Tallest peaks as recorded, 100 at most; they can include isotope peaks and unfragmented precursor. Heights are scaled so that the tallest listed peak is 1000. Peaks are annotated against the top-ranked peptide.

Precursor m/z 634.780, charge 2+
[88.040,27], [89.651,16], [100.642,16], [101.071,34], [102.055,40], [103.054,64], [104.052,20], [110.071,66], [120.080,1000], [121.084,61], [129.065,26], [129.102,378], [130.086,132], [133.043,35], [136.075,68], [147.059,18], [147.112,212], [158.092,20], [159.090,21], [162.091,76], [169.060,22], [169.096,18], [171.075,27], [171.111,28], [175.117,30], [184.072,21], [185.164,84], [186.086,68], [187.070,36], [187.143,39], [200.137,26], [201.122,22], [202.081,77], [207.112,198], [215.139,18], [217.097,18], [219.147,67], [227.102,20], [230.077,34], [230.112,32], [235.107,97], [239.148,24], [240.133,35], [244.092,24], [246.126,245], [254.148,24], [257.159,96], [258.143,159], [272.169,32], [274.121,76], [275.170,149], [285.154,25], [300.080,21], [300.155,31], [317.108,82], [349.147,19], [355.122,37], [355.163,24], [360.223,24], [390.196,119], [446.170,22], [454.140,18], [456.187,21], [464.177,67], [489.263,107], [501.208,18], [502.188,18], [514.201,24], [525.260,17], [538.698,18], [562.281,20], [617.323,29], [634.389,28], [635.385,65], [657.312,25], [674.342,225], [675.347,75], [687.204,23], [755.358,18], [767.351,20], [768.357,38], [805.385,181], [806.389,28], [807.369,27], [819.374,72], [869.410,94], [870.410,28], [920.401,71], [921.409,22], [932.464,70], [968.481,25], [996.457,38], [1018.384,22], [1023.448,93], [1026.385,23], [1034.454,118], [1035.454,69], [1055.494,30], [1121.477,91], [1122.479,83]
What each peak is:
147.112: y(1)
275.170: y(2)
390.196: y(3)
489.263: y(4)
617.323: y(5)
674.342: y(6)
805.385: y(7)
920.401: y(8)
1034.454: y(9)
1121.477: y(10)
235.107: b(2)
349.147: b(3)
464.177: b(4)
129.102: y(1)-H2O
130.086: y(1)-NH3
257.159: y(2)-H2O
258.143: y(2)-NH3
300.155: y(5)-H2O++
657.312: y(6)-NH3
217.097: b(2)-H2O
446.170: b(4)-H2O
207.112: a(2)
158.092: GQ-CO internal
184.072: SN-H2O internal
186.086: GQ internal
202.081: SN internal
230.077: ND internal
244.092: DQ internal
285.154: GQV internal
317.108: SND internal
88.040: imm. D
101.071: imm. Q
104.052: imm. M
120.080: imm. F
121.084: imm. F 13C
675.347: y(6) 13C
806.389: y(7) 13C
921.409: y(8) 13C
1035.454: y(9) 13C
1122.479: y(10) 13C
ID: FSNDMGQVDQK
P(correct): 99%
Other candidates: none found
Elemental formula: C52H81N15O20S; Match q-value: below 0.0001; Species: Mytilus edulis; Precursor neutral mass: 1267.545 Da

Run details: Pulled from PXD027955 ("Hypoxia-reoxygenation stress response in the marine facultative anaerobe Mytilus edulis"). Material from Mytilus edulis was analysed. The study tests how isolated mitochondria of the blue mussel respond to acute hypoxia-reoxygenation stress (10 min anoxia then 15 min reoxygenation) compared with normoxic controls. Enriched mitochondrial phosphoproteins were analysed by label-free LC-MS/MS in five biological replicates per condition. Sample conditions: material: digestive gland mitochondria; extract: phosphoprotein enrichment; treatment: normoxic control. Proteins were proteolysed with trypsin. Instrument for these spectra: Q Exactive.